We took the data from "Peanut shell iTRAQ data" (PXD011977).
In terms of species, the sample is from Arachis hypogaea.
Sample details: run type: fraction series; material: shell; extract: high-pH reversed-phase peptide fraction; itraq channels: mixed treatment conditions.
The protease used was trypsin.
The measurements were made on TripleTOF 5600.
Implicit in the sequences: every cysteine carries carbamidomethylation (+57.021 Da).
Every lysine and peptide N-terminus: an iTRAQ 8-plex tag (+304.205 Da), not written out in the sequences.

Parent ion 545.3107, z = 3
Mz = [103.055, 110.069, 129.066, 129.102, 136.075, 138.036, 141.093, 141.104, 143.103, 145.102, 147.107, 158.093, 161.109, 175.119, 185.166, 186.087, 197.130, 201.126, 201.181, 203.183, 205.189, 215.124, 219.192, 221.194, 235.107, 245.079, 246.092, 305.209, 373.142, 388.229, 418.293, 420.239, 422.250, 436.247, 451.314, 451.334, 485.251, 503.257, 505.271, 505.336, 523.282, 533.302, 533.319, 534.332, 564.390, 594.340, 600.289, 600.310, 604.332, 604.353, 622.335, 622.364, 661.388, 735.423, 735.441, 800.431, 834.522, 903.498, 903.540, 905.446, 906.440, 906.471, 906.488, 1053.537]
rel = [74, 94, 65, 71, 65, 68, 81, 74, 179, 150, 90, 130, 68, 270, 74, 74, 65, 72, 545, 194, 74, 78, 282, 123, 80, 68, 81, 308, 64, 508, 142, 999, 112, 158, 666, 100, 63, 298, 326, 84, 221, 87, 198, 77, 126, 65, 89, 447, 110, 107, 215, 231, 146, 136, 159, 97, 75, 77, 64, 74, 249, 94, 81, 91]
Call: MSVLVSLPN[Deamidated]GGVR
P(correct): 99%
Modified residues: deamidation on N9; Elemental formula: C64[13C]7H124N19[15N]O21S; Calculated mass: 1632.9176 Da; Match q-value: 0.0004; Measured neutral mass: 1632.910 Da; Residues whose order the peaks leave open: S6-L7, G10-V12
Ion assignments: 158.093 = y1-NH3, 175.119 = y1, 388.229 = y4, 436.247 = b1, 503.257 = y5, 505.271 = b2-H2O, 523.282 = b2, 600.310 = y6, 604.353 = b3-H2O, 622.364 = b3, 735.441 = b4, 800.431 = y8, 834.522 = b5, 903.540 = b6-H2O